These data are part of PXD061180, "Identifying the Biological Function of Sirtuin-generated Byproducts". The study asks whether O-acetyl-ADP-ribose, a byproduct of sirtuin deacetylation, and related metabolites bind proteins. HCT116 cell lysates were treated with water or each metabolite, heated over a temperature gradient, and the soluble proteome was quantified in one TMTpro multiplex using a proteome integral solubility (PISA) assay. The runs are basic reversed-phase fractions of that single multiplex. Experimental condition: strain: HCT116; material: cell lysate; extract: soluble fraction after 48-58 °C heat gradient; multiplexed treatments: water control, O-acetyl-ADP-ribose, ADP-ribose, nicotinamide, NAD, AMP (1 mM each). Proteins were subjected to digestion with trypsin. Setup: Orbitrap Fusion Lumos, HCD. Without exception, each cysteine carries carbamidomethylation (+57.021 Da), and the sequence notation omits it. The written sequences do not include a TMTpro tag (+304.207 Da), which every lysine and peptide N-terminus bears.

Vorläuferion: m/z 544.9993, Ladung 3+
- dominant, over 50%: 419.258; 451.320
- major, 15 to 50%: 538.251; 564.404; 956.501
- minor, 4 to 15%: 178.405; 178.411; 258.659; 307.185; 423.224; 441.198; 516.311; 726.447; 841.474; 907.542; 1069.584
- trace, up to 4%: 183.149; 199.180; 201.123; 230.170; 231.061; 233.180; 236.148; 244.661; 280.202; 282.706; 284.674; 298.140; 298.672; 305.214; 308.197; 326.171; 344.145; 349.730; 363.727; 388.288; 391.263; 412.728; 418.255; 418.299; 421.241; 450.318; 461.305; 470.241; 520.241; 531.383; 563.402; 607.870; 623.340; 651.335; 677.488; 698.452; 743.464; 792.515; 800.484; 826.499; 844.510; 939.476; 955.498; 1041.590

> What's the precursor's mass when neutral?
By the relation M = (m/z − 1.00728) × 3, M is 1631.976 Da.

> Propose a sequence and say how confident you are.
1. NPPIDDLIK (very high, 99%)

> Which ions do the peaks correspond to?
b1+ 419.26 | y1+ 451.32 | y2+ 564.40 | b6+ 956.50 | int. PPIDD 538.25 | b2+ 516.31 | b7+ 1069.58 | int. PPID 423.22 | int. PIDD 441.20 | b4+ 726.45 | y5+ 907.54 | b5+ 841.47 | a1+ 391.26 | y3+ 677.49 | tag ion 305.21 | y4+ 792.52 | int. PPIDDL 651.34 | int. PID 326.17 | a4+ 698.45 | y2++ 282.71 | b6-NH3+ 939.48 | int. DD 231.06 | int. IDD 344.15 | a7+ 1041.59 | y8++ 607.87 | int. PPI 308.20

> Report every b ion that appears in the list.
b1, b2, b4, b5, b6 and b7.